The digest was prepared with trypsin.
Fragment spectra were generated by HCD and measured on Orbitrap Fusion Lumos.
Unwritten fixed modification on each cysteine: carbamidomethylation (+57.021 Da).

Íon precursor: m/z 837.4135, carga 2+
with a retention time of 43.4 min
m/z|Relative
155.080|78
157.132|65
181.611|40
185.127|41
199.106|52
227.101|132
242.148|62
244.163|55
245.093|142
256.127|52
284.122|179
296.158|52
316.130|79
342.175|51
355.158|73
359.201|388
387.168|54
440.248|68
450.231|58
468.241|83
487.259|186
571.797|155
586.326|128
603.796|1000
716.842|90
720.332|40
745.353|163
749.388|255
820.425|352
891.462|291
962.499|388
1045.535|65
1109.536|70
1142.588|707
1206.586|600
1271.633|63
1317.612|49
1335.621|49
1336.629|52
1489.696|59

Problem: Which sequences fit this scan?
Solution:
1. ALGPEPM(ox)AAAYVQPSR [99%]

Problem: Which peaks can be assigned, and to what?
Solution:
155.080 int(GP)
157.132 a2
185.127 b2
199.106 int(PE-28)
227.101 int(PE)
242.148 b3
245.093 int(PM(ox))
284.122 int(GPE)
316.130 int(PM(ox)A)
342.175 y3-17
359.201 y3
387.168 int(PM(ox)AA)
440.248 a5
450.231 b5-18
468.241 b5
487.259 y4
571.797 y11-64^2+
586.326 y5
603.796 y11^2+
716.842 y13^2+
745.353 y14^2+
749.388 y6
820.425 y7
891.462 y8
962.499 y9
1045.535 y10-64
1109.536 y10
1142.588 y11-64
1206.586 y11
1271.633 y12-64
1317.612 y12-18
1335.621 y12
1336.629 y12 isotope
1489.696 y14

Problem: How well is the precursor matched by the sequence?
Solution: From the calculated m/z, 837.4194, an error of -7.1 ppm follows.

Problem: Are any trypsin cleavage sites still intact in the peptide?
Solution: No site was missed.